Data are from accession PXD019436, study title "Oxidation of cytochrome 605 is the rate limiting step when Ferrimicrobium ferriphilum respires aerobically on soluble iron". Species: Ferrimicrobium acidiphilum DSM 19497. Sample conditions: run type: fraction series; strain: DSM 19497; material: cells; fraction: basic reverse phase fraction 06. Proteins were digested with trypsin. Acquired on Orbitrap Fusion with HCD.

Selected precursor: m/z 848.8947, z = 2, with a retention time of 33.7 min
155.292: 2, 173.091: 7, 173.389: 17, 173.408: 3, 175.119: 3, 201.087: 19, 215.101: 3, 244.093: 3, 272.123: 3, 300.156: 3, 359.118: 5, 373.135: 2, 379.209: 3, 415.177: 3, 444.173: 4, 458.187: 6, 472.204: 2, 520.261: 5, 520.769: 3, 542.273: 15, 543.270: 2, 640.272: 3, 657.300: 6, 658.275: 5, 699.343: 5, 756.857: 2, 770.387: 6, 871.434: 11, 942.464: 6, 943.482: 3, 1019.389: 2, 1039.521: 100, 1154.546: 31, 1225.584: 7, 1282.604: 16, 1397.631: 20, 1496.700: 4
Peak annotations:
* 175.119 = y1+
* 379.209 = y3+
* 542.273 = y4+
* 657.300 = y5+
* 770.387 = y6+
* 871.434 = y7+
* 942.464 = y8+
* 1039.521 = y9+
* 520.261 = y9++
* 1154.546 = y10+
* 1225.584 = y11+
* 1282.604 = y12+
* 1397.631 = y13+
* 1496.700 = y14+
* 201.087 = b2+
* 300.156 = b3+
* 415.177 = b4+
* 472.204 = b5+
* 658.275 = b7+
* 640.272 = y5-NH3+
* 173.091 = a2+
* 215.101 = VD internal
* 244.093 = DGA internal
* 272.123 = VDG internal
* 359.118 = DGAD internal
Peptide: AEVDGADPATLDYGFR (confidence 99%)
Modifications: none
Monoisotopic mass: 1695.7740 Da
Error: +0.5 ppm
Matched intensity: 85%
Cleavages seen: 13 of 15
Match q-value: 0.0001
Source protein: Leucine--tRNA ligase (leuS, A0A0D8FV22)
Protein positions: 703-718
Species: Ferrimicrobium acidiphilum
Order not shown by the fragments: A1-E2, G14-F15